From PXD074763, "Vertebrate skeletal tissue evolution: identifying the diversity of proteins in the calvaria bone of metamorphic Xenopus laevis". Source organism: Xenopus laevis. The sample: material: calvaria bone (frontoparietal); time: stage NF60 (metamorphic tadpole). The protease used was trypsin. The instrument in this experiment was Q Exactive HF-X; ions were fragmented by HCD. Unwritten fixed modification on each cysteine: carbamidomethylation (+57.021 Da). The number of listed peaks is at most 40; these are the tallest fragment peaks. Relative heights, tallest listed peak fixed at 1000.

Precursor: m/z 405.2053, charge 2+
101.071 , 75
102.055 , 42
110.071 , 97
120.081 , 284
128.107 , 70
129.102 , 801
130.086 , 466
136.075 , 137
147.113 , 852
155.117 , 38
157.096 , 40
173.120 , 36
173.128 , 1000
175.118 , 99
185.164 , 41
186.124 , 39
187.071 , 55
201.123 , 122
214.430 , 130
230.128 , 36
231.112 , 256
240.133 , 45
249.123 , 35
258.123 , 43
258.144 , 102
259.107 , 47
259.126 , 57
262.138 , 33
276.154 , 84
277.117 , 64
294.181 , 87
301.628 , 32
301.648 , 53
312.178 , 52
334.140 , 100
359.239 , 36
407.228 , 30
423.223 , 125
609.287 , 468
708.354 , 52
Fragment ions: Imm-E 102.055 | Imm-F 120.081 | y(1)-H2O 129.102 | y(1)-NH3 130.086 | y(1) 147.113 | VG internal 157.096 | a(2) 173.128 | GE internal 187.071 | b(2) 201.123 | b(3)-H2O 240.133 | EF-CO internal 249.123 | b(3) 258.144 | EF-H2O internal 259.107 | y(2)-NH3 259.126 | y(2) 276.154 | EF internal 277.117 | GEF internal 334.140 | y(3) 423.223 | y(5) 609.287 | y(6) 708.354
Likeliest peptide: TVGEFEK (0.99)
Share of listed intensity explained: 77%; Bond coverage: 6 of 6; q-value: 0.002; Taxon: Xenopus laevis; Stretches of unproven order: none